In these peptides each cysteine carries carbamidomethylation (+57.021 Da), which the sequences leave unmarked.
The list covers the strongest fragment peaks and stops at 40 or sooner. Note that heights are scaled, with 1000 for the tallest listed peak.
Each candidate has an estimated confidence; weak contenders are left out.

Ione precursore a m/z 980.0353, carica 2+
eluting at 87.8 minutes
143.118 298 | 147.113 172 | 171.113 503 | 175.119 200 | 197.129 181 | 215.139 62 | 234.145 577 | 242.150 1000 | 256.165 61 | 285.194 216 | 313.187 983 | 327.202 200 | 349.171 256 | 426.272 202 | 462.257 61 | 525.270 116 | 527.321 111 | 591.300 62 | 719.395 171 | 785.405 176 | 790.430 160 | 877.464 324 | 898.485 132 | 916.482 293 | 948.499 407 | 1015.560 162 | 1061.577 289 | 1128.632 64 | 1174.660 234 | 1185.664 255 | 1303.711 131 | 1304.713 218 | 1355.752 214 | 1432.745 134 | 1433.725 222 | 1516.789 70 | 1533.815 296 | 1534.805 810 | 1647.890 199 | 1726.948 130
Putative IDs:
1) AVAAITEELLASAKEIDSK	99%
Modified residues: none | Molecular formula: C85H147N21O31 | Calculated mass: 1958.0572 Da | Share of listed intensity explained: 70% | Backbone bonds with an ion: 17 of 18 | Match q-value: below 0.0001 | Order not shown by the fragments: A1-V2
Fragment ions: 147.113 [y1]; 234.145 [y2]; 349.171 [y3]; 462.257 [y4]; 591.300 [y5]; 719.395 [y6]; 790.430 [y7]; 877.464 [y8]; 948.499 [y9]; 1061.577 [y10]; 1174.660 [y11]; 1303.711 [y12]; 1432.745 [y13]; 1533.815 [y14]; 171.113 [b2]; 242.150 [b3]; 313.187 [b4]; 426.272 [b5]; 527.321 [b6]; 785.405 [b8]; 898.485 [b9]; 1516.789 [y14-NH3]; 143.118 [a2]; 285.194 [a4]; 197.129 [int. IT-H2O]; 215.139 [int. IT]; 256.165 [int. AAI]
Another precursor seems to contribute: LEQYAGLGLVGGATGELVGR, 2+, precursor 980.53. Ions: 175.119 [y1]; 916.482 [y10]; 1015.560 [y11]; 1128.632 [y12]; 1185.664 [y13]

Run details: This one is from Microbacterium sp. Recorded for this sample: strain: HG3. The digestion used trypsin. These spectra were measured on Q Exactive HF.